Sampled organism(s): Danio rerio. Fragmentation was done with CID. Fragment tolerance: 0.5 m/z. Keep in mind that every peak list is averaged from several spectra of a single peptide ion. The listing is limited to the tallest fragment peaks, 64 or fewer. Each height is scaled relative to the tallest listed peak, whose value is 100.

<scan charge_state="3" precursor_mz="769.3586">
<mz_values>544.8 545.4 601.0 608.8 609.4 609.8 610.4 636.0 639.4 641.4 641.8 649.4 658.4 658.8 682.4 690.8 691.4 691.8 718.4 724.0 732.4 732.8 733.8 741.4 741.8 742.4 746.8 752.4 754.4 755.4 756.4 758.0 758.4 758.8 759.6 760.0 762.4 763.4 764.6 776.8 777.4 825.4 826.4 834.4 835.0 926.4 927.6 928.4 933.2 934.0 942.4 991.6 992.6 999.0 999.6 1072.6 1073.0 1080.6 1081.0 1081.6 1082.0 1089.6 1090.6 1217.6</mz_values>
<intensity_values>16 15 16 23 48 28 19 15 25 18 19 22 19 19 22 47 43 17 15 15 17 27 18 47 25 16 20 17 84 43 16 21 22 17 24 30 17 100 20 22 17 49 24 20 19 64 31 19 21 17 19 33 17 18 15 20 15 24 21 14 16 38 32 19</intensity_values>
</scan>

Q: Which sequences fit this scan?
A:
- WVHPEIDNPEYTADSEIYK, probability 0.99

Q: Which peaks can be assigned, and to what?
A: 639.4 -> y5, 754.4 -> y6, 825.4 -> y7, 926.4 -> y8, 1089.6 -> y9, 658.4 -> y11 2+, 649.4 -> b5, 762.4 -> b6, 991.6 -> b8, 544.8 -> b9 2+, 1217.6 -> b10, 609.4 -> b10 2+, 690.8 -> b11 2+, 741.4 -> b12 2+, 834.4 -> b14 2+, 999.0 -> b17 2+, 1080.6 -> b18 2+, 942.4 -> y16 2+ or b16 2+, 763.4 -> parent-H2O 3+, 755.4 -> y6 iso1, 826.4 -> y7 iso1, 927.6 -> y8 iso1, 992.6 -> b8 iso1, 1090.6 -> y9 iso1

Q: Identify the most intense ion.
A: The peak at m/z 763.4 is parent-H2O 3+: the whole peptide after loss of water.

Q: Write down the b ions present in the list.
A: b5, b6, b8, b9, b10, b11, b12, b14, b17 and b18.

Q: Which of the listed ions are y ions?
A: y5, y6, y7, y8, y9 and y11.